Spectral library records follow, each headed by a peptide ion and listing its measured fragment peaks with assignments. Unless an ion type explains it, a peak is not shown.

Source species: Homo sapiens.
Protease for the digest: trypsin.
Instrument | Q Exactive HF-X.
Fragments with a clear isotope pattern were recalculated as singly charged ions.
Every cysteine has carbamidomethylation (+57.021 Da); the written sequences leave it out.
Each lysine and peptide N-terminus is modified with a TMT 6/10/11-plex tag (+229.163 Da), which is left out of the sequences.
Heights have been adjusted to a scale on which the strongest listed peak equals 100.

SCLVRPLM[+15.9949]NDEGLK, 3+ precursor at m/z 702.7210
112.09/9 (Imm-R-17)
230.17/100 (intact tag)
289.21/9 (a1)
317.20/13 (b1)
376.28/53 (y1)
477.23/23 (b2)
489.36/12 (y2)
546.38/45 (y3)
562.32/12 (a3)
590.32/48 (b3)
657.41/8 (y4-18)
661.39/9 (a4)
675.42/51 (y4)
689.39/33 (b4)
790.45/15 (y5)
817.49/18 (a5)
828.46/52 (b5-17)
845.49/39 (b5)
904.49/16 (y6)
925.51/22 (b6-17)
987.53/18 (y7-64)
1197.67/23 (y9-64)
1367.73/93 (b10-64)
1431.73/14 (b10)
1496.77/18 (b11-64)
1553.80/21 (b12-64)
1666.88/13 (b13-64)
1725.95/18 (y13-64)
2106.15/72 (p)
P(correct): 99%